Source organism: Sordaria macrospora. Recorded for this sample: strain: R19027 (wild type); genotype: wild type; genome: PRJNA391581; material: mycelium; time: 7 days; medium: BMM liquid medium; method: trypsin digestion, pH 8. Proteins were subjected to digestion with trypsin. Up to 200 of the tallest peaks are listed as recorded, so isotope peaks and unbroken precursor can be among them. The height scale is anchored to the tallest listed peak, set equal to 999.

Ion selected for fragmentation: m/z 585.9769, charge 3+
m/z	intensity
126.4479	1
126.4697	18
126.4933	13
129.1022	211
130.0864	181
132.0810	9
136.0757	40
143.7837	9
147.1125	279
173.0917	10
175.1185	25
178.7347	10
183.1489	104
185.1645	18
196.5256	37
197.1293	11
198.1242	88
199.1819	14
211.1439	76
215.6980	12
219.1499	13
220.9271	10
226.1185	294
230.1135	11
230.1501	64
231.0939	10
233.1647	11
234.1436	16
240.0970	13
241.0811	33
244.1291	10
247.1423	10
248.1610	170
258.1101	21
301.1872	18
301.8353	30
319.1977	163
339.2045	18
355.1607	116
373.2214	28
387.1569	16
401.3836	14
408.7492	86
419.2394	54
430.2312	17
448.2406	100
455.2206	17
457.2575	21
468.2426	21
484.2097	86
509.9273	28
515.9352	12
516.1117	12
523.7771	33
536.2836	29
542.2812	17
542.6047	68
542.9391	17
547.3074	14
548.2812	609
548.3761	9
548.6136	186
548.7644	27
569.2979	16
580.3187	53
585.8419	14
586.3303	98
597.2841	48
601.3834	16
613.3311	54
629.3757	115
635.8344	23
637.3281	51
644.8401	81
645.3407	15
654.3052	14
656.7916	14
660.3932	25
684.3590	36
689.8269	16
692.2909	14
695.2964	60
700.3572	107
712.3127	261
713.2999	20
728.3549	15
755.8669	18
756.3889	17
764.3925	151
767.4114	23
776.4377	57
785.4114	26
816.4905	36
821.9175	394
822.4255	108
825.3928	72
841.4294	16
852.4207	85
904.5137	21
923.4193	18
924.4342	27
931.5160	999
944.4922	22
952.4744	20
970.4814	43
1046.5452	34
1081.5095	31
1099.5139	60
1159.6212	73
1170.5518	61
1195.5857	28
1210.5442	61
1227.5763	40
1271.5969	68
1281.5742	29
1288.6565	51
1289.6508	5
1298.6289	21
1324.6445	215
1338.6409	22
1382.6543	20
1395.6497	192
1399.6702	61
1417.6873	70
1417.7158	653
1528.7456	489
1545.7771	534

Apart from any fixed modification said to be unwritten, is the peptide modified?
No reportable modification.

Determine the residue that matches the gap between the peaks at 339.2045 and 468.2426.
Between the peaks lies a gap of 129.0381, matching glutamate (E), for which the residue mass is 129.0426.

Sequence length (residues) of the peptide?
Its length is 15 residues.

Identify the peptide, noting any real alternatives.
IPQEEIDDRLVEATK
Chance of being right: 0.99
Not ruled out: -

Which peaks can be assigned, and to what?
129.1022 = y1-H2O, 130.0864 = y1-NH3, 147.1125 = y1, 173.0917 = int(AT), 183.1489 = a2, 198.1242 = int(PQ-CO), 211.1439 = b2, 226.1185 = int(PQ), 230.1135 = int(QE-CO), 230.1501 = y2-H2O, 240.0970 = int(QE-H2O), 248.1610 = y2, 258.1101 = int(QE), 301.1872 = y3-H2O, 319.1977 = y3, 339.2045 = b3, 355.1607 = int(PQE), 408.7492 = y7 2+, 430.2312 = y4-H2O, 448.2406 = y4, 457.2575 = y8-H2O 2+, 468.2426 = b4, 523.7771 = y9 2+, 547.3074 = y5, 548.2812 = y14 3+, 548.6136 = y14 3+ isotope, 548.7644 = b9 2+, 580.3187 = y10 2+, 597.2841 = b5, 635.8344 = y11-H2O 2+, 644.8401 = y11 2+, 645.3407 = y11 2+ isotope, 660.3932 = y6, 700.3572 = y12-H2O 2+, 712.3127 = int(PQEEID), 764.3925 = y13-H2O 2+, 816.4905 = y7, 821.9175 = y14 2+, 822.4255 = y14 2+ isotope, 825.3928 = b7, 931.5160 = y8, 1046.5452 = y9, 1159.6212 = y10, 1288.6565 = y11, 1289.6508 = y11 isotope, 1417.7158 = y12, 1528.7456 = y13-NH3, 1545.7771 = y13